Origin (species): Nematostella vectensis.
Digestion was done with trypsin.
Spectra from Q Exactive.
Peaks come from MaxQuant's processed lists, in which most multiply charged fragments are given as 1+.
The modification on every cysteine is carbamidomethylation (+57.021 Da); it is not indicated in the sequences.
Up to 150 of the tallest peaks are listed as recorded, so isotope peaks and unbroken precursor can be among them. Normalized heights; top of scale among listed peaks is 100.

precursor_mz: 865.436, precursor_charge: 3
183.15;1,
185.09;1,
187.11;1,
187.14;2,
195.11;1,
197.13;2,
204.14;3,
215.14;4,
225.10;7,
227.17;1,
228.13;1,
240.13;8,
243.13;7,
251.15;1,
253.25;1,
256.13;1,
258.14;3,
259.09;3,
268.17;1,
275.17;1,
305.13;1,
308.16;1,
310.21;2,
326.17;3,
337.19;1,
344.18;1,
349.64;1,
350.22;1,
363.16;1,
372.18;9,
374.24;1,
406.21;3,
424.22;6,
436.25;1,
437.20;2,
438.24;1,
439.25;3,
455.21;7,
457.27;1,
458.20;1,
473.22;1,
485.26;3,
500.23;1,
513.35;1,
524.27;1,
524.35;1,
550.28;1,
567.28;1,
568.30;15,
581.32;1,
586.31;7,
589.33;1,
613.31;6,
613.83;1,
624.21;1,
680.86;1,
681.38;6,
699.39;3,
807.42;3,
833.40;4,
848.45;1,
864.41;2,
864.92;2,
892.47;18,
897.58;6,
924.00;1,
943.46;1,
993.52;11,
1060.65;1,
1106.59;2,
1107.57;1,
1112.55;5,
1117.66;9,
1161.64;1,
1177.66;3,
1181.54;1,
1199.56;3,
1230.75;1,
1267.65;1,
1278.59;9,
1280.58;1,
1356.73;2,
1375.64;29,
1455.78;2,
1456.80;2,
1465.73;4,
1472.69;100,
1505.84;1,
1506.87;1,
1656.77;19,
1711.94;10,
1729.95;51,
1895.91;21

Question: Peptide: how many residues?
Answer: The peptide has 24 residues.

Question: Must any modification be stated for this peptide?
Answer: None to report.

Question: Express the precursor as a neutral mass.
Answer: Take the m/z, subtract 1.00728, multiply what remains by 3, and you get 2593.286 Da.

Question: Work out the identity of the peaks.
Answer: y13 at 1472.69 | y12 at 1375.64 | y18 at 1895.91 | y15 at 1656.77 | b5-H2O at 568.30 | y11 at 1278.59 | b3 at 372.18 | int(PAA) at 240.13 | b2 at 243.13 | b5 at 586.31 | b6-H2O at 681.38 | int(PAAPS) at 424.22 | a2 at 215.14 | b6 at 699.39 | int(EE) at 259.09 | y2 at 204.14 | b4 at 485.26 | int(PV) at 197.13 | y4 at 438.24 | a4 at 457.27 | int(APS) at 256.13 | y10 at 1181.54 | int(PS) at 185.09 | a3 at 344.18 | y2-NH3 at 187.11 | int(PP) at 195.11 | int(VQ) at 228.13 | y5 at 567.28 | int(PAAP) at 337.19 | int(EEIT) at 473.22

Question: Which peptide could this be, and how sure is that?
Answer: IEEITIPAAPSPPPVQEEEESFGK
Match probability: 99%

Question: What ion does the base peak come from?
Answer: The peak at m/z 1472.69 is y13: the last 13 residues (PPPVQEEEESFGK), charge 1+.

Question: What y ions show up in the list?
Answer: y2, y4, y5, y10, y11, y12, y13, y15 and y18.

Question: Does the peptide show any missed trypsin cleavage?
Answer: There are none.